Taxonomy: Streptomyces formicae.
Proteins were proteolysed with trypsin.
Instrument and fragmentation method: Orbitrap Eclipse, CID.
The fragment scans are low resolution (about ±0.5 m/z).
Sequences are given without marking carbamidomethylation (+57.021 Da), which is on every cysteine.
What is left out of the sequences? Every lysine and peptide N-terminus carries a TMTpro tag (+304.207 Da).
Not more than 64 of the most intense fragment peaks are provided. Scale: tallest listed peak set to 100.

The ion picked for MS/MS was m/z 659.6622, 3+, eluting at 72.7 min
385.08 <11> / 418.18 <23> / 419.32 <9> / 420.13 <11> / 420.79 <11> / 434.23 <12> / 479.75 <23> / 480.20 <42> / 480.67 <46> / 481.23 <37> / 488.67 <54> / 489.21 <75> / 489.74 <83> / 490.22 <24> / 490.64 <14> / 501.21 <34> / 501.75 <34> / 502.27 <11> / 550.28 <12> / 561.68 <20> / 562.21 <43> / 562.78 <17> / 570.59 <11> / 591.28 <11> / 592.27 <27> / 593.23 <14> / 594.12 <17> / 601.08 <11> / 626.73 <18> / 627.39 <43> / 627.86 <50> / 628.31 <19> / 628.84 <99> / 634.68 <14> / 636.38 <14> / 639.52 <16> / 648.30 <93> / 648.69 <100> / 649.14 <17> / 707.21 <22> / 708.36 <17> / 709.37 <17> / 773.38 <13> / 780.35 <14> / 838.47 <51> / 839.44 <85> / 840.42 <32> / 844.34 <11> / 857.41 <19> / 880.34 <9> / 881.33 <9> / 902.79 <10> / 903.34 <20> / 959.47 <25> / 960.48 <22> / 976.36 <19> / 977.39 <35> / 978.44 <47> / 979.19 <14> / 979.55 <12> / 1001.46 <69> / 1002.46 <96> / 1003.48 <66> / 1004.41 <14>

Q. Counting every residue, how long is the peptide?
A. The peptide has 15 residues.

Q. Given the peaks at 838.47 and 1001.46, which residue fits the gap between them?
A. Peak-to-peak difference 162.99; matches tyrosine (Y), residue mass 163.06.

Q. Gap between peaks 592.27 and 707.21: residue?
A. Gap: 114.94 | Match: aspartate (D) | Residue mass: 115.03

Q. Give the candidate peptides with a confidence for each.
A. IFGTDYPTADGTCVR
Assignment confidence: very high, 99%

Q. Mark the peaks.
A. b1 at 418.18 | y3 at 434.23 | y9 2+ at 489.21 | y10 2+ at 570.59 | y5 at 592.27 | y11 2+ at 627.86 | y6 at 707.21 | y14 2+ at 780.35 | b5 at 838.47 | y9 at 976.36 | b6 at 1001.46